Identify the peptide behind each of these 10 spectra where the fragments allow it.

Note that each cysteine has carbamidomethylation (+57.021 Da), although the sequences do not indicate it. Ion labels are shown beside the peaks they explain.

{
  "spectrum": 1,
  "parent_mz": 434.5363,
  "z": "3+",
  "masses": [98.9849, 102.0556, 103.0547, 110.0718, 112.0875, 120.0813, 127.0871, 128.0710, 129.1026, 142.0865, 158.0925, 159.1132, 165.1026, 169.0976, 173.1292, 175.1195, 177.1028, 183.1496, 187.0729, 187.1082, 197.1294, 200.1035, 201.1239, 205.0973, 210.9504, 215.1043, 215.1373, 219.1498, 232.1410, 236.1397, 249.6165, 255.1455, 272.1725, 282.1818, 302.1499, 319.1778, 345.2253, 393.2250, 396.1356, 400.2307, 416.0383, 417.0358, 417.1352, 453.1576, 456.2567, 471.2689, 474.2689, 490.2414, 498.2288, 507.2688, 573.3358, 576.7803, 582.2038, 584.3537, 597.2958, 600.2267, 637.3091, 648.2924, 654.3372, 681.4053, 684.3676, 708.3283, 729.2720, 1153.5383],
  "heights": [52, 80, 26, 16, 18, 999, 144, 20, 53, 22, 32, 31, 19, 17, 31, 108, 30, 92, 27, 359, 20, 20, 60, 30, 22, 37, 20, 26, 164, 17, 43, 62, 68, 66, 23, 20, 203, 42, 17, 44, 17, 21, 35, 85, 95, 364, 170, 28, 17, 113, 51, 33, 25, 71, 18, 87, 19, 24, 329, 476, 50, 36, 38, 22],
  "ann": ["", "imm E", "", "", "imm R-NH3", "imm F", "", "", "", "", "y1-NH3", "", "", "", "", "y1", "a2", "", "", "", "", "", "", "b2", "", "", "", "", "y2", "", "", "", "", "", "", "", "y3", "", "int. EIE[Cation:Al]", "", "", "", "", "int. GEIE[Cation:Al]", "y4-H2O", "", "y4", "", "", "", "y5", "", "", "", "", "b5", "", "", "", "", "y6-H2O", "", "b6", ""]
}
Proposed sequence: FGEIEEVELGR with an aluminium ion in place of three protons (+23.958 Da) (unlocalised)
Confidence: strong, 90%

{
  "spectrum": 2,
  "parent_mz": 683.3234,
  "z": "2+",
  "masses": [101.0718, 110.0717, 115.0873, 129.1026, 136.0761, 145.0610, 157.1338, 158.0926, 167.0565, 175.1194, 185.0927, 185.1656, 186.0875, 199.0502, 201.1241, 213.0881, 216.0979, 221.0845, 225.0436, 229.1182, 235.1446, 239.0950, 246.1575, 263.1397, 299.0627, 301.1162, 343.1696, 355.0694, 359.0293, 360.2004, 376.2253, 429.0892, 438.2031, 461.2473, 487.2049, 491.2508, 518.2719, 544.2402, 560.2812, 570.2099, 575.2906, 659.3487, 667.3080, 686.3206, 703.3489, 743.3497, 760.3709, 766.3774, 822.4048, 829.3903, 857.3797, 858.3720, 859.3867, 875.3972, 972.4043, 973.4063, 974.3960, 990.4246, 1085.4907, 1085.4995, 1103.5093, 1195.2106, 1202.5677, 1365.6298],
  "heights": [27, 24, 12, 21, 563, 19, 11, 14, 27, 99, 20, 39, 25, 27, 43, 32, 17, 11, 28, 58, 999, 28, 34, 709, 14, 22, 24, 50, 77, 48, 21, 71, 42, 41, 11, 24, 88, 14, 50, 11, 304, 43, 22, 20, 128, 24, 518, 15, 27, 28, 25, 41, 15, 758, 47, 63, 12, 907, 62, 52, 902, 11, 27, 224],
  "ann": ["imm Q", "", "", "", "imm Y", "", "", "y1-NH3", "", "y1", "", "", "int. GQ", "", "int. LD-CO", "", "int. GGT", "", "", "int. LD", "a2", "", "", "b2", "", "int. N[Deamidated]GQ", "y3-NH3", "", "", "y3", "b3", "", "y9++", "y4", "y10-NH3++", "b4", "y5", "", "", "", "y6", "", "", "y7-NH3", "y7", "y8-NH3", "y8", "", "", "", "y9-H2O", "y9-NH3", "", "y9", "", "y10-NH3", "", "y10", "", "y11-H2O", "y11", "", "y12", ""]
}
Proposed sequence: YVLDN[Deamidated]GQGGTGQR
Confidence: very strong, 99%
Modified residues: deamidation on N5 | Monoisotopic mass: 1364.6321 Da

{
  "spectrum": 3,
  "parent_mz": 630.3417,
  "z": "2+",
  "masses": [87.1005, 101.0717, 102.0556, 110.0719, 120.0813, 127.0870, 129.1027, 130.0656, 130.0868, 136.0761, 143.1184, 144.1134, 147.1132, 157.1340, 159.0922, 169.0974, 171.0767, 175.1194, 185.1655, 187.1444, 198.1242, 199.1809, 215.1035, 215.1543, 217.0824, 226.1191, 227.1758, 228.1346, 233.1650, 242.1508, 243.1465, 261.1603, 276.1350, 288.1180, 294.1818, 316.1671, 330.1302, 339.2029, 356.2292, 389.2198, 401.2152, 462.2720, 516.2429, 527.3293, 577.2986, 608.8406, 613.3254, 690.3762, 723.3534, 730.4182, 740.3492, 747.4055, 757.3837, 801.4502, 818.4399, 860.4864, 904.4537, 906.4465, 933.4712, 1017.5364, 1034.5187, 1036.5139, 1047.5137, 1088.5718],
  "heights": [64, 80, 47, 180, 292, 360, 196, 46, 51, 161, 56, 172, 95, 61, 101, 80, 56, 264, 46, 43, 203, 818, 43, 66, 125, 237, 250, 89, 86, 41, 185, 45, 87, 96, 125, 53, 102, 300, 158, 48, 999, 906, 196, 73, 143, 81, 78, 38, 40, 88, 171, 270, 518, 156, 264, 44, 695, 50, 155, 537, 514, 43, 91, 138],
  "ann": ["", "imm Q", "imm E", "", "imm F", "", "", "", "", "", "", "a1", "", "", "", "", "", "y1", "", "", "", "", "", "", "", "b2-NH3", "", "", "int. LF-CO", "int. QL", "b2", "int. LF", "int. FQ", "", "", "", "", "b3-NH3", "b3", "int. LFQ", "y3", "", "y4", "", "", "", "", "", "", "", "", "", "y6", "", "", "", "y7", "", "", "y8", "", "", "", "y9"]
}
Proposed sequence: K[Carbamyl]ALFQLDPER
Confidence: moderate, 80%

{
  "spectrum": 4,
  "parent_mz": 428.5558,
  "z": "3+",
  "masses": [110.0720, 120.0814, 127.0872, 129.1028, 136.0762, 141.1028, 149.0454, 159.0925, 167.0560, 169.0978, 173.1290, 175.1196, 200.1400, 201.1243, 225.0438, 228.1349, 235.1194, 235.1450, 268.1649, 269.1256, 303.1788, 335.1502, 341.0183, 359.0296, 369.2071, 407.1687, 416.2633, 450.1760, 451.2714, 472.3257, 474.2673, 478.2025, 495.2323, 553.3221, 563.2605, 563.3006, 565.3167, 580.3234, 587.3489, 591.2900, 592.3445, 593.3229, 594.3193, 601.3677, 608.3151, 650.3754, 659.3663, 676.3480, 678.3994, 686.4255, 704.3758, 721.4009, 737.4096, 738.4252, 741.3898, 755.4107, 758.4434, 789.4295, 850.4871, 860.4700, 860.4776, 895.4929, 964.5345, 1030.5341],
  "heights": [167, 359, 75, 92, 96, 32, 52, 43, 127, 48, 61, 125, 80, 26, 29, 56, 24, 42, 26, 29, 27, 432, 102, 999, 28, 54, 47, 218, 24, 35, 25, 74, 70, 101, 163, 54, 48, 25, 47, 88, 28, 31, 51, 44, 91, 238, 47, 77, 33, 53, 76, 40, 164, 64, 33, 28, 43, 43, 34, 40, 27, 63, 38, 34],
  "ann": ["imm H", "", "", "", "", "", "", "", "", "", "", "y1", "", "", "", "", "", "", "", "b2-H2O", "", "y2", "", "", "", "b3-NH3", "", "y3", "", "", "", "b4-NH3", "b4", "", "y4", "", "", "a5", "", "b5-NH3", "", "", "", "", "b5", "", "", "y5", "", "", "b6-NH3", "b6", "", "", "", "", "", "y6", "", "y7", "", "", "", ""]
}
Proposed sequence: K[Carbamyl]DHALLIDCR
Confidence: moderate, 70%
Close rivals: [Carbamyl]-KDHALLIDCR (very weak, 15%)

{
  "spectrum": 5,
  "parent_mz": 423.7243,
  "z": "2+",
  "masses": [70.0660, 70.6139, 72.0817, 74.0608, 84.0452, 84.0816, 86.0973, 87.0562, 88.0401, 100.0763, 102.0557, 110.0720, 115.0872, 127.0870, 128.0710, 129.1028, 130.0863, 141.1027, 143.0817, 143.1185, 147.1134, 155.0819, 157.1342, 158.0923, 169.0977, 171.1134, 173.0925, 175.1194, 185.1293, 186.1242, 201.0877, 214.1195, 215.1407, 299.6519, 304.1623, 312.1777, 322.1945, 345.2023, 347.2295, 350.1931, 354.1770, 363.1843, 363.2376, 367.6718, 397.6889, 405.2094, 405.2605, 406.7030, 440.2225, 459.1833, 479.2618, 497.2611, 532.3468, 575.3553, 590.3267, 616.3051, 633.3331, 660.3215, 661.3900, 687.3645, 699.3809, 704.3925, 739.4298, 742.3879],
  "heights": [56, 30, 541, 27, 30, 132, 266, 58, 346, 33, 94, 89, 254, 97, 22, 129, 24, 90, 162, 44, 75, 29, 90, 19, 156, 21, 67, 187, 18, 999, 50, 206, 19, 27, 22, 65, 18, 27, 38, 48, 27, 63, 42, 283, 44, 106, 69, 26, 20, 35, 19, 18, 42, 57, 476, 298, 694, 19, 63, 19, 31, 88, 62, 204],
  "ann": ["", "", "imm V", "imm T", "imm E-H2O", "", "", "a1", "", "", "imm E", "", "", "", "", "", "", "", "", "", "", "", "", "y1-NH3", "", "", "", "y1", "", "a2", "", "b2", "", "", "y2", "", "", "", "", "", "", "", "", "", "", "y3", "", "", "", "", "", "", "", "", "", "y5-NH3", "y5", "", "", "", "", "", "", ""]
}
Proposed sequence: NVGK[Carbamyl]TER
Confidence: strong, 90%
Modified residues: carbamylation on K4 | Monoisotopic mass: 845.4355 Da

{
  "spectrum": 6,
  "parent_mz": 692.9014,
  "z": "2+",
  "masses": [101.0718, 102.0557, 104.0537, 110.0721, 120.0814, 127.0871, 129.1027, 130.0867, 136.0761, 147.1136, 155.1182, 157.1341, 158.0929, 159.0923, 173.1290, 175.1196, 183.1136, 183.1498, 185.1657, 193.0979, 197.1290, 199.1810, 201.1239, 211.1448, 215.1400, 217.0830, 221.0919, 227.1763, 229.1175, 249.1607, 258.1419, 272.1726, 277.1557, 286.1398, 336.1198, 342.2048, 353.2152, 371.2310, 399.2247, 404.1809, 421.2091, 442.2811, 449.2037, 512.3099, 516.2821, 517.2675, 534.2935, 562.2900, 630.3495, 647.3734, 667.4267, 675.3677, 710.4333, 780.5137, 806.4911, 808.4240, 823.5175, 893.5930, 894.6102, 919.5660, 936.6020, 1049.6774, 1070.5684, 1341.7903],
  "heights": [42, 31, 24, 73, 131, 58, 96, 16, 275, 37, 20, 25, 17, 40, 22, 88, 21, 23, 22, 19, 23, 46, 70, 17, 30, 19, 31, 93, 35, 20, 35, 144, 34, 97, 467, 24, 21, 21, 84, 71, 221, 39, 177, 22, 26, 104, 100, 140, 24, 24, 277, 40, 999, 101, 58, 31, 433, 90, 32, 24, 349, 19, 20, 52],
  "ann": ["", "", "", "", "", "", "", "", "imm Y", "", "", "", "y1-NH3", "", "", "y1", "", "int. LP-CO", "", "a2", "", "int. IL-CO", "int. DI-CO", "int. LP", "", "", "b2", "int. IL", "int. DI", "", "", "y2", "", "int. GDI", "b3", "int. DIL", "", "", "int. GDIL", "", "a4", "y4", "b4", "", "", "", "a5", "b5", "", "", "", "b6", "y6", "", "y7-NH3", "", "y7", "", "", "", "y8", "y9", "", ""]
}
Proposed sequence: YGDILLPK[Carbamyl]GLPR
Confidence: strong, 90%
Modified residues: carbamylation on K8 | Monoisotopic mass: 1383.7874 Da

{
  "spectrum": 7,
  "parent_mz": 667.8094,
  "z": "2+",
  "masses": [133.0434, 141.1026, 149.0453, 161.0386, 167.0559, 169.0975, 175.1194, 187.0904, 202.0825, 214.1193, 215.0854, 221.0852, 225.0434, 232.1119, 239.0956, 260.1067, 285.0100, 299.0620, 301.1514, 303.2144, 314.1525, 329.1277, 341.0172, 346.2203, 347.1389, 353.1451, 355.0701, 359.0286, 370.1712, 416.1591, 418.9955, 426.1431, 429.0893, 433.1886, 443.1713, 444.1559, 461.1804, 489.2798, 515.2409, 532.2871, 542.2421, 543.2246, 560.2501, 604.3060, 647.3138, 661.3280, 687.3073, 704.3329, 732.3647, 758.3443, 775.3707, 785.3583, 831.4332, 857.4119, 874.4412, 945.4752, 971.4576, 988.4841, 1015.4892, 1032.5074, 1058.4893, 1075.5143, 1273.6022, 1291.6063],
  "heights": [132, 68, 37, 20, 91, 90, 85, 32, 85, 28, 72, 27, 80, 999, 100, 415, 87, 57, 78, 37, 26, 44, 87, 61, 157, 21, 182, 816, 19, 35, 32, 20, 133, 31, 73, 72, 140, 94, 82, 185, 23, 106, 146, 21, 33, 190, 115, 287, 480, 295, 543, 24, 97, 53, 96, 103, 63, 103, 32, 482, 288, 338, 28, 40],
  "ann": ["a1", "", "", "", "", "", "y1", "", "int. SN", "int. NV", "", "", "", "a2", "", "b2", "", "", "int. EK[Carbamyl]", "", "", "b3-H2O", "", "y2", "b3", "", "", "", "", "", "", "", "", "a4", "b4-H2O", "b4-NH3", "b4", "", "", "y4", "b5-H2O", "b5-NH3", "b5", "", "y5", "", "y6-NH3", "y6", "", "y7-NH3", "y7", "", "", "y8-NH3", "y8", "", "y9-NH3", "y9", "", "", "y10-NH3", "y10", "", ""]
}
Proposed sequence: CVSNVAGDGEK[Carbamyl]R
Confidence: strong, 85%
Modified residues: carbamylation on K11 | Monoisotopic mass: 1333.6045 Da

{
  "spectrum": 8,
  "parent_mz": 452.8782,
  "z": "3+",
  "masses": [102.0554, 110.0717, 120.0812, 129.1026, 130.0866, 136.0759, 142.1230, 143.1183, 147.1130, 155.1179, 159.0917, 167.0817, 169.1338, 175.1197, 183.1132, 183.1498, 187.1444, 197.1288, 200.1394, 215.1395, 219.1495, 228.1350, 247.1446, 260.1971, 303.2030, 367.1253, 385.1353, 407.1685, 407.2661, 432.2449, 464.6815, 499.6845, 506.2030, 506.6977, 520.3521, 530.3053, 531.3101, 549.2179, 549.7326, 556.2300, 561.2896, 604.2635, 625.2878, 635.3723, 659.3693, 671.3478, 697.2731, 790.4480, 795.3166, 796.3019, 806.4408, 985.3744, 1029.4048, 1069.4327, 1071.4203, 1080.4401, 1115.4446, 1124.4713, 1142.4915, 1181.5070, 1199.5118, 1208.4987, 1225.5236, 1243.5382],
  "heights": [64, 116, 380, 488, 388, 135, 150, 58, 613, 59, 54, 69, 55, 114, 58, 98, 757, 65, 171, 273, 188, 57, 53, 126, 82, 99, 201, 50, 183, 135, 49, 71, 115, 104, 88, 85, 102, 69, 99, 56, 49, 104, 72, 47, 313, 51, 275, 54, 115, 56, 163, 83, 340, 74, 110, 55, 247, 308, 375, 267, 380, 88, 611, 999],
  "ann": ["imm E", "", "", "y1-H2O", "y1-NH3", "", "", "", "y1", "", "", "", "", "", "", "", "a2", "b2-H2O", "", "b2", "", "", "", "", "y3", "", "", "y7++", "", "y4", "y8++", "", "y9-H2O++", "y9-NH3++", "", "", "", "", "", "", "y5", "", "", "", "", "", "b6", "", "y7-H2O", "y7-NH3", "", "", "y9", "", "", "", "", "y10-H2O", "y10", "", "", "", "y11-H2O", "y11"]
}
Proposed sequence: ITLTDDVEEGVK, carrying a calcium ion in place of two protons (+37.947 Da) at an undetermined site
Confidence: strong, 90%

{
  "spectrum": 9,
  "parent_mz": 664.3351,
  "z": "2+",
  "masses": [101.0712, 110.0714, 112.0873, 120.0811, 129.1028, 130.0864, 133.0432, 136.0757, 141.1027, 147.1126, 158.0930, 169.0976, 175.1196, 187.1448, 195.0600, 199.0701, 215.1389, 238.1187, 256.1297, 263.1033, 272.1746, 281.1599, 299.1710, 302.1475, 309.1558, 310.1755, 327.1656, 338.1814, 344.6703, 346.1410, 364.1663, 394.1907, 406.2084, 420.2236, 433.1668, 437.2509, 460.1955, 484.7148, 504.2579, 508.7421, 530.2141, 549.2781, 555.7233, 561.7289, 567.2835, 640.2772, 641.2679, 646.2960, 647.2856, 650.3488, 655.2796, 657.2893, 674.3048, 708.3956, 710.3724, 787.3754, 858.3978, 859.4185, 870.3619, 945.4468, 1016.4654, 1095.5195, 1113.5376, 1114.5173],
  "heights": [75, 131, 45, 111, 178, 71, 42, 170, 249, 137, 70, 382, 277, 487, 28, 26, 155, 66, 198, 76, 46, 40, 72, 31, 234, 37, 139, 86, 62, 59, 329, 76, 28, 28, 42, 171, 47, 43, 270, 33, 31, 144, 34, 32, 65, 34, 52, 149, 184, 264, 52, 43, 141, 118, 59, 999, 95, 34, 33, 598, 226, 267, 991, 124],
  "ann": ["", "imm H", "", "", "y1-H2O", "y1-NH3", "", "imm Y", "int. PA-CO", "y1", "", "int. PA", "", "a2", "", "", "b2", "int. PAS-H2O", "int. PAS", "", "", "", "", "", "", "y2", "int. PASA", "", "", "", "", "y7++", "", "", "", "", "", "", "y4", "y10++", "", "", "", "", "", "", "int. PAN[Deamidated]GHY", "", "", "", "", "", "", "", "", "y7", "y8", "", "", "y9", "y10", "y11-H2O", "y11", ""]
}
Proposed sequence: TLPASAPAN[Deamidated]GHYK
Confidence: strong, 95%
Modified residues: deamidation on N9 | Monoisotopic mass: 1326.6568 Da

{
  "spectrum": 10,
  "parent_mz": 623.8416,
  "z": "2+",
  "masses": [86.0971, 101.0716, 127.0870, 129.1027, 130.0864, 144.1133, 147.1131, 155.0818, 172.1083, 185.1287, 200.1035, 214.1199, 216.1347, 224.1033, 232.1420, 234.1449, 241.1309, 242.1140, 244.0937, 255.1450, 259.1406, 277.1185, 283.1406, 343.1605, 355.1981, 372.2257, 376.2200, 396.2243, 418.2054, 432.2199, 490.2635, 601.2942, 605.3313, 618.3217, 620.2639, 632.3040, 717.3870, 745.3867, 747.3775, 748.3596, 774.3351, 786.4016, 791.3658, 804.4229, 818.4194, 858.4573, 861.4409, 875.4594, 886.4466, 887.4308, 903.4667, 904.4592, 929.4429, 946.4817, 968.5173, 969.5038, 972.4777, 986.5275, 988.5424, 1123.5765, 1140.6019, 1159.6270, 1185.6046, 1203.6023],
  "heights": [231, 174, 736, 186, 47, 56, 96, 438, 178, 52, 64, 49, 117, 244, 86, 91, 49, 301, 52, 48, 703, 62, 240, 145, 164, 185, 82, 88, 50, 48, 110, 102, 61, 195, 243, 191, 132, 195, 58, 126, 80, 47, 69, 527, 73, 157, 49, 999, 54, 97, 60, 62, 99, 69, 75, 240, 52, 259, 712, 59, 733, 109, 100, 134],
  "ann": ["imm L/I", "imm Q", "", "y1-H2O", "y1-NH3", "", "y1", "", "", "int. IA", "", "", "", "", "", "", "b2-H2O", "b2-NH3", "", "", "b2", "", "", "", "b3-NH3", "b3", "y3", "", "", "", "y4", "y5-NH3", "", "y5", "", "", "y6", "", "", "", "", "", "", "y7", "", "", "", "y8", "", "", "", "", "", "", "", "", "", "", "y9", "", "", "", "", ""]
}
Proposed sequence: SK[Carbamyl]IASVQNTQK
Confidence: strong, 90%
Modified residues: carbamylation on K2 | Monoisotopic mass: 1245.6677 Da

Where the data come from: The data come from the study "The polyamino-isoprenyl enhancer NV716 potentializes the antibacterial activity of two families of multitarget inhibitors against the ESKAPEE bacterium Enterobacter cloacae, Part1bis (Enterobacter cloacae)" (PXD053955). The sample material stems from Enterobacter cloacae. Digestion enzyme: trypsin. Measurements were performed with Q Exactive Plus as the instrument. Fragment peaks have been charge-reduced to 1+ wherever their charge could be determined.